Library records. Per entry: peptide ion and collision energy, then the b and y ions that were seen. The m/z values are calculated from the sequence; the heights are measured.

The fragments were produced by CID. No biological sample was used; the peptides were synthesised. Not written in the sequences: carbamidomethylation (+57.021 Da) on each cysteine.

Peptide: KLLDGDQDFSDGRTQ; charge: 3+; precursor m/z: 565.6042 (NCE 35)
[178.14,1] = b3++ | [202.62,1] = y3++ | [231.13,1] = y4++ |
[242.19,2] = b2 | [248.12,5] = y2 | [264.16,1] = b5++ |
[288.64,4] = y5++ | [321.68,1] = b6++ | [332.16,17] = y6++ |
[355.27,14] = b3 | [385.71,2] = b7++ | [404.23,3] = y3 |
[405.69,13] = y7++ | [443.22,13] = b8++ | [461.25,37] = y4 |
[463.20,4] = y8++ | [470.30,7] = b4 | [516.75,54] = b9++ |
[527.23,7] = y9++ | [527.32,7] = b5 | [560.27,1] = b10++ |
[576.27,61] = y5 | [584.75,1] = y10++ | [613.26,4] = y11++ |
[617.78,28] = b11++ | [642.35,8] = b6 | [646.29,11] = b12++ |
[663.31,100] = y6 | [670.77,13] = y12++ | [724.34,25] = b13++ |
[727.31,7] = y13++ | [770.40,7] = b7 | [774.87,75] = b14++ |
[783.86,12] = y14++ | [810.37,6] = y7 | [885.43,22] = b8 |
[925.40,2] = y8 | [1032.50,13] = b9 | [1053.46,1] = y9 |
[1119.53,2] = b10 | [1168.49,1] = y10 | [1225.51,1] = y11 |
[1234.56,1] = b11

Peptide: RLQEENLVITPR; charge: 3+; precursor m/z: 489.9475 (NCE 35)
[175.12,2] = y1 | [187.11,1] = y3++ | [243.66,6] = y4++ |
[264.15,1] = b4++ | [270.19,1] = b2 | [272.17,6] = y2 |
[293.19,12] = y5++ | [328.67,1] = b5++ | [349.73,3] = y6++ |
[373.22,22] = y3 | [385.69,5] = b6++ | [398.25,3] = b3 |
[406.75,1] = y7++ | [442.24,100] = b7++ | [471.27,2] = y8++ |
[486.30,13] = y4 | [527.29,1] = b4 | [535.80,1] = y9++ |
[548.31,18] = b9++ | [585.37,33] = y5 | [598.84,4] = b10++ |
[599.82,1] = y10++ | [647.36,1] = b11++ | [656.34,2] = b5 |
[656.37,2] = y11++ | [698.46,1] = y6 | [770.38,13] = b6 |
[812.50,1] = y7 | [883.46,29] = b7 | [982.53,4] = b8

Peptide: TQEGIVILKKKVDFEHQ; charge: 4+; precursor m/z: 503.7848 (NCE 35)
[147.08,1] = y1 | [207.09,1] = y3++ | [230.11,16] = b2 |
[284.14,1] = y2 | [338.14,1] = y5++ | [344.18,1] = y8+++ |
[359.16,3] = b3 | [370.90,1] = b10+++ | [386.88,1] = y9+++ |
[387.67,1] = y6++ | [413.60,1] = b11+++ | [416.18,1] = b4 |
[424.58,2] = y10+++ | [446.62,1] = b12+++ | [451.72,2] = y7++ |
[462.27,5] = y11+++ | [484.96,100] = b13+++ | [491.80,2] = b9++ |
[495.29,16] = y12+++ | [515.77,2] = y8++ | [529.26,1] = b5 |
[532.99,3] = y13+++ | [533.99,1] = b14+++ | [551.99,14] = y14+++ |
[555.85,1] = b10++ | [560.25,5] = y4 | [579.82,5] = y9++ |
[595.01,6] = y15+++ | [619.90,1] = b11++ | [622.69,23] = b16+++ |
[628.33,6] = b6 | [636.36,8] = y10++ | [637.69,11] = y16+++ |
[669.43,1] = b12++ | [675.27,2] = y5 | [692.90,4] = y11++ |
[726.94,1] = b13++ | [741.41,1] = b7 | [742.44,9] = y12++ |
[774.34,2] = y6 | [798.98,1] = y13++ | [827.49,1] = y14++ |
[854.50,1] = b8 | [865.00,1] = b15++ | [902.44,1] = y7 |
[982.59,1] = b9 | [1030.53,1] = y8 | [1110.69,1] = b10 |
[1158.63,1] = y9 | [1238.78,1] = b11

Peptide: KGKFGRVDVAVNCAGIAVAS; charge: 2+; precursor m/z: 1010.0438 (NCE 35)
[314.22,1] = b3 | [347.19,1] = y4 | [460.28,1] = y5 |
[461.29,1] = b4 | [517.30,1] = y6 | [518.31,1] = b5 |
[579.34,1] = b11++ | [588.34,1] = y7 | [636.36,1] = b12++ |
[674.41,2] = b6 | [716.38,2] = b13++ | [748.37,1] = y8 |
[751.90,4] = b14++ | [773.48,3] = b7 | [779.90,1] = y16++ |
[780.41,8] = b15++ | [836.95,41] = b16++ | [853.44,1] = y17++ |
[862.41,3] = y9 | [872.47,39] = b17++ | [888.51,17] = b8 |
[917.49,4] = y18++ | [922.00,100] = b18++ | [946.00,11] = y19++ |
[957.52,99] = b19++ | [961.48,2] = y10 | [987.57,11] = b9 |
[1032.51,1] = y11 | [1058.61,7] = b10 | [1131.58,3] = y12 |
[1157.68,17] = b11 | [1246.61,1] = y13 | [1271.72,5] = b12 |
[1345.68,1] = y14 | [1431.75,2] = b13 | [1501.78,1] = y15 |
[1502.79,5] = b14 | [1558.80,2] = y16 | [1559.81,2] = b15 |
[1672.90,1] = b16 | [1705.87,1] = y17 | [1743.93,1] = b17 |
[1833.96,1] = y18 | [1843.00,1] = b18 | [1890.99,1] = y19

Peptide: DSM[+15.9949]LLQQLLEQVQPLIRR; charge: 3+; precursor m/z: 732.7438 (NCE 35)
[222.66,1] = y3++ | [279.20,1] = y4++ | [327.72,1] = y5++ |
[331.22,1] = y2 | [350.10,1] = b3 | [391.75,1] = y6++ |
[505.32,2] = y8++ | [557.39,1] = y4 | [626.38,6] = y10++ |
[746.95,26] = y12++ | [782.50,1] = y6 | [810.98,100] = y13++ |
[832.39,3] = b7 | [867.52,99] = y14++ | [881.57,1] = y7 |
[945.47,4] = b8 | [997.58,21] = y16++ | [1009.63,1] = y8 |
[1011.56,1] = b17++ | [1058.56,3] = b9 | [1138.67,1] = y9 |
[1187.60,1] = b10 | [1315.66,1] = b11 | [1364.84,1] = y11 |
[1414.72,2] = b12 | [1492.90,1] = y12 | [1542.78,1] = b13 |
[1639.84,1] = b14 | [1752.92,1] = b15 | [1866.00,1] = b16

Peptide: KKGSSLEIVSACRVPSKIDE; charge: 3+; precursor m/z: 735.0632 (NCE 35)
[257.20,3] = b2 | [263.09,3] = y2 | [296.15,1] = y5++ |
[301.19,1] = b6++ | [314.22,2] = b3 | [376.17,4] = y3 |
[394.21,2] = y7++ | [401.25,2] = b4 | [422.25,4] = b8++ |
[472.26,10] = y8++ | [488.28,2] = b5 | [504.27,5] = y4 |
[515.30,3] = b10++ | [552.28,4] = y9++ | [591.30,3] = y5 |
[601.37,6] = b6 | [631.31,5] = y11++ | [680.85,15] = y12++ |
[688.35,23] = y6 | [708.89,18] = b13++ | [730.41,1] = b7 |
[737.39,1] = y13++ | [758.42,38] = b14++ | [787.42,5] = y7 |
[806.95,6] = b15++ | [843.49,8] = b8 | [850.46,10] = b16++ |
[858.45,7] = y15++ | [901.97,7] = y16++ | [914.51,23] = b17++ |
[942.56,7] = b9 | [943.52,5] = y8 | [945.49,6] = y17++ |
[971.05,8] = b18++ | [974.00,100] = y18++ | [1028.56,17] = b19++ |
[1029.59,11] = b10 | [1038.04,69] = y19++ | [1100.63,1] = b11 |
[1103.55,5] = y9 | [1174.59,4] = y10 | [1260.66,3] = b12 |
[1261.62,7] = y11 | [1360.69,3] = y12 | [1416.76,1] = b13 |
[1473.77,1] = y13 | [1515.83,1] = b14

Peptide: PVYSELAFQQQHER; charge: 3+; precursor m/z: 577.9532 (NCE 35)
[175.12,1] = y1 | [197.13,4] = b2 | [221.11,1] = y3++ |
[285.14,1] = y4++ | [304.16,1] = y2 | [349.17,1] = y5++ |
[360.19,2] = b3 | [413.20,1] = y6++ | [441.22,2] = y3 |
[447.22,1] = b4 | [486.74,3] = y7++ | [522.25,4] = y8++ |
[569.28,11] = y4 | [576.27,1] = b5 | [643.32,4] = y10++ |
[686.83,15] = y11++ | [689.35,2] = b6 | [697.34,3] = y5 |
[714.85,1] = b12++ | [760.39,5] = b7 | [768.37,100] = y12++ |
[779.37,2] = b13++ | [817.90,13] = y13++ | [825.40,2] = y6 |
[907.46,1] = b8 | [972.46,2] = y7 | [1035.51,1] = b9 |
[1043.50,1] = y8 | [1156.59,1] = y9 | [1163.57,1] = b10 |
[1285.63,1] = y10 | [1291.63,1] = b11

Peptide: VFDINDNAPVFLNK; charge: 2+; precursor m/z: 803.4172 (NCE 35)
[247.14,2] = b2 | [261.16,10] = y2 | [362.17,21] = b3 |
[374.24,15] = y3 | [475.26,8] = b4 | [509.27,1] = y9++ |
[521.31,52] = y4 | [566.29,3] = y10++ | [589.30,8] = b5 |
[620.38,5] = y5 | [622.84,11] = y11++ | [680.35,17] = y12++ |
[704.33,14] = b6 | [717.43,100] = y6 | [753.88,10] = y13++ |
[788.47,32] = y7 | [818.37,6] = b7 | [889.41,36] = b8 |
[902.51,28] = y8 | [986.46,4] = b9 | [1017.54,40] = y9 |
[1085.53,23] = b10 | [1131.58,69] = y10 | [1232.59,15] = b11 |
[1244.66,14] = y11 | [1345.68,22] = b12 | [1359.69,20] = y12 |
[1459.72,7] = b13 | [1506.76,1] = y13

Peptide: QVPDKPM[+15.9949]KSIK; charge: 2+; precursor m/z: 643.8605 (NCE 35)
[228.13,6] = b2 | [260.20,2] = y2 | [284.66,1] = b5++ |
[311.68,1] = y5++ | [347.23,1] = y3 | [440.21,1] = b4 |
[481.77,3] = y8++ | [530.30,100] = y9++ | [568.31,3] = b5 |
[570.81,10] = b10++ | [579.83,17] = y10++ | [622.36,22] = y5 |
[719.41,10] = y6 | [812.40,3] = b7 | [847.51,16] = y7 |
[940.49,5] = b8 | [1059.59,40] = y9 | [1140.61,1] = b10 |
[1158.66,2] = y10

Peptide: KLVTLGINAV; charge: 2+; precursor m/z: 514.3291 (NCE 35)
[189.12,5] = y2 | [242.19,2] = b2 | [278.20,1] = b5++ |
[303.17,25] = y3 | [341.25,35] = b3 | [363.25,1] = b7++ |
[416.25,3] = y4 | [420.27,7] = b8++ | [442.30,29] = b4 |
[455.79,100] = b9++ | [473.27,23] = y5 | [555.39,33] = b5 |
[586.36,7] = y6 | [612.41,5] = b6 | [687.40,36] = y7 |
[725.49,53] = b7 | [786.47,3] = y8 | [839.53,16] = b8 |
[899.56,1] = y9 | [910.57,26] = b9

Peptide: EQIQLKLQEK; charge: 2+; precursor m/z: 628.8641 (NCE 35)
[258.11,13] = b2 | [276.16,5] = y2 | [323.20,1] = y5++ |
[371.19,4] = b3 | [404.21,5] = y3 | [427.26,1] = b7++ |
[443.77,3] = y7++ | [491.29,1] = b8++ | [499.25,5] = b4 |
[500.31,24] = y8++ | [517.30,25] = y4 | [555.81,13] = b9++ |
[564.34,100] = y9++ | [612.34,8] = b5 | [645.39,25] = y5 |
[740.43,5] = b6 | [758.48,29] = y6 | [853.51,7] = b7 |
[886.54,27] = y7 | [981.57,8] = b8 | [999.62,24] = y8 |
[1110.62,8] = b9 | [1127.68,1] = y9

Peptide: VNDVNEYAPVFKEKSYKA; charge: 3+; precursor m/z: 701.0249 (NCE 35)
[214.12,2] = b2 | [218.15,1] = y2 | [298.67,1] = y5++ |
[329.15,13] = b3 | [363.20,1] = y6++ | [381.21,1] = y3 |
[427.24,1] = y7++ | [428.21,4] = b4 | [468.25,1] = y4 |
[500.78,1] = y8++ | [542.26,1] = b5 | [550.31,1] = y9++ |
[596.34,1] = y5 | [598.84,8] = y10++ | [634.36,14] = y11++ |
[671.30,14] = b6 | [715.89,14] = y12++ | [725.38,1] = y6 |
[753.37,1] = b13++ | [780.41,20] = y13++ | [817.41,2] = b14++ |
[834.36,1] = b7 | [837.43,100] = y14++ | [853.48,1] = y7 |
[860.93,1] = b15++ | [886.96,35] = y15++ | [905.40,1] = b8 |
[942.46,1] = b16++ | [944.48,96] = y16++ | [1000.55,1] = y8 |
[1001.50,30] = y17++ | [1002.45,6] = b9 | [1099.61,1] = y9 |
[1101.52,1] = b10 | [1196.67,2] = y10 | [1248.59,1] = b11 |
[1267.70,1] = y11 | [1376.68,1] = b12 | [1430.77,1] = y12 |
[1505.73,1] = b13 | [1559.81,1] = y13 | [1673.85,1] = y14

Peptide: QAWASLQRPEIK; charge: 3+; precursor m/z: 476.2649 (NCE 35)
[147.11,1] = y1 | [195.12,1] = y3++ | [200.10,3] = b2 |
[243.65,1] = y4++ | [260.20,31] = y2 | [321.70,12] = y5++ |
[385.73,16] = y6++ | [386.18,16] = b3 | [389.24,2] = y3 |
[442.27,18] = y7++ | [457.22,4] = b4 | [485.79,100] = y8++ |
[486.29,100] = y4 | [519.78,1] = b9++ | [521.31,75] = y9++ |
[544.25,1] = b5 | [584.30,13] = b10++ | [614.35,48] = y10++ |
[642.39,1] = y5 | [649.86,4] = y11++ | [770.45,1] = y6 |
[785.39,1] = b7 | [941.50,1] = b8

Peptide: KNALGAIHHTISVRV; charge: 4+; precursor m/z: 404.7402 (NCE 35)
[118.09,1] = y1 | [122.08,1] = b2++ | [187.13,5] = y3++ |
[214.14,1] = b4++ | [230.65,4] = y4++ | [243.15,2] = b2 |
[269.16,1] = b8+++ | [271.16,1] = y7+++ | [274.19,4] = y2 |
[278.17,2] = b6++ | [287.19,2] = y5++ | [314.18,7] = b3 |
[314.85,2] = b9+++ | [316.85,4] = y8+++ | [337.71,3] = y6++ |
[348.53,21] = b10+++ | [354.55,19] = y9+++ | [373.26,8] = y3 |
[378.22,8] = y10+++ | [386.22,16] = b11+++ | [397.23,17] = y11+++ |
[415.24,2] = b12+++ | [427.27,3] = b4 | [434.93,3] = y12+++ |
[458.61,4] = y13+++ | [460.29,100] = y4 | [471.77,13] = b9++ |
[474.77,33] = y8++ | [484.29,13] = b5 | [500.29,9] = b14+++ |
[522.29,89] = b10++ | [531.31,19] = y9++ | [555.32,18] = b6 |
[566.83,10] = y10++ | [573.37,5] = y5 | [578.83,2] = b11++ |
[595.34,41] = y11++ | [622.35,1] = b12++ | [651.89,11] = y12++ |
[668.41,1] = b7 | [674.42,3] = y6 | [687.40,1] = y13++ |
[744.43,1] = y14++ | [805.47,1] = b8 | [811.48,2] = y7 |
[948.54,1] = y8